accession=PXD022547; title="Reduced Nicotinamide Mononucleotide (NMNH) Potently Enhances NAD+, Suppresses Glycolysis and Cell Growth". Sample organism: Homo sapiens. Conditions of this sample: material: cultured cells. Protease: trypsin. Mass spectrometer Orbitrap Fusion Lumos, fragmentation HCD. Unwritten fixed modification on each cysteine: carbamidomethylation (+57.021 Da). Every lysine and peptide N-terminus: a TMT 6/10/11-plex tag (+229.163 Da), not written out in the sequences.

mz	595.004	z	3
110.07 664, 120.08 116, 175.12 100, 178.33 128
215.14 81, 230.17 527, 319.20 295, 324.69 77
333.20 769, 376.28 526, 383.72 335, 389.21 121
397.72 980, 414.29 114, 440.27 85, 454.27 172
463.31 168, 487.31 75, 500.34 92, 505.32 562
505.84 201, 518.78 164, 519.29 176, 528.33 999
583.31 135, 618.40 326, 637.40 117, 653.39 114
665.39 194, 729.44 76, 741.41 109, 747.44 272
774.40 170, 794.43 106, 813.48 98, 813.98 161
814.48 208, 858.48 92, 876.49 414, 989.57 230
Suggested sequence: ALNHEIEELEK 99%
Modifications: only the fixed ones
Molecular formula: C73[13C]8H133N17[15N]2O25
Bonds covered: 8 of 10
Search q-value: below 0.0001
Protein: Structural maintenance of chromosomes protein 2 (SMC2, O95347)
Location: 276-286
Residues whose order the peaks leave open: A1-L2, L9-E10
Ion assignments: {"b3": 528.33, "b5(2+)": 397.72, "b4(2+)": 333.20, "Imm-H": 110.07, "tag ion": 230.17, "y1": 376.28, "y5": 876.49, "y3": 618.40, "y4": 747.44, "y6": 989.57, "b4": 665.39, "b7(2+) M+1": 519.29, "b6(2+)": 454.27, "b7(2+)": 518.78, "b8(2+)": 583.31, "b5-NH3(2+)": 389.21, "a4": 637.40, "b2": 414.29, "b5": 794.43, "a3": 500.34, "y5-H2O": 858.48, "b4-NH3(2+)": 324.69, "y4-H2O": 729.44, "y2-H2O": 487.31}